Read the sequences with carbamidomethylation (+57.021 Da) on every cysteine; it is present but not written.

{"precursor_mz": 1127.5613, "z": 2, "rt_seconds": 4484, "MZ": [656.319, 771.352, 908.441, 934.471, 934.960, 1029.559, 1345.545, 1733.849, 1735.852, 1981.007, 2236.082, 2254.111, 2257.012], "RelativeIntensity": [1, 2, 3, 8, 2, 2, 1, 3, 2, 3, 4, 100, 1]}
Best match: TGDLPTADDPLELTNENTPLK
Confidence: very likely
Modifications: none
Formula: C96H156N24O38
Monoisotopic mass: 2253.1012 Da
Mass error: +3.0 ppm
Matched intensity: 87%
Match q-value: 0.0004
Measured neutral mass: 2253.108 Da
Interpreted peaks:
  2254.111 parent
  934.471 y17++
  1981.007 y18
  771.352 b8
  1029.559 y9
  656.319 b7

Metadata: Digest: trypsin. The mass spectrometer used for acquisition was timsTOF HT.